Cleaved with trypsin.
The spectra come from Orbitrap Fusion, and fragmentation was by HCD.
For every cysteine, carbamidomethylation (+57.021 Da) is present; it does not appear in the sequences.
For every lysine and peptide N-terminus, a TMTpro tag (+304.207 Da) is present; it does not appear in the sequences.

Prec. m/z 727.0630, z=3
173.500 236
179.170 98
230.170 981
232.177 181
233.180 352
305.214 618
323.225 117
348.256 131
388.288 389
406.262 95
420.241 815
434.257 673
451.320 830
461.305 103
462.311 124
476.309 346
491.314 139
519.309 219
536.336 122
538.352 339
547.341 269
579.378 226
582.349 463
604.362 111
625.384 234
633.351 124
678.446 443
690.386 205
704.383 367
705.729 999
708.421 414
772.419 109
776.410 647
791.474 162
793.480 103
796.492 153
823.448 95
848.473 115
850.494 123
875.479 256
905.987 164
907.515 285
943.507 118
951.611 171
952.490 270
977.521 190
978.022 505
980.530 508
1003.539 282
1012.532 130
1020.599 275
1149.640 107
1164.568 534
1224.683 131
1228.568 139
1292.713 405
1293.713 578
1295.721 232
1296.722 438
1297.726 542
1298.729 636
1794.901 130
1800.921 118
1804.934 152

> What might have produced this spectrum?
DVKPDEDM(+15.99)SSK
Reliability: confident, 99%

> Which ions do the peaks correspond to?
451.320,y1
538.352,y2
625.384,y3
772.419,y4
1228.568,y8
420.241,b1
519.309,b2
951.611,b3
476.309,b3++
582.349,b5++
704.383,b7++
708.421,y4-CH4SO
823.448,y5-CH4SO
952.490,y6-CH4SO
1164.568,y8-CH4SO
491.314,a2
705.729,precursor-CH4SO+++
305.214,tag ion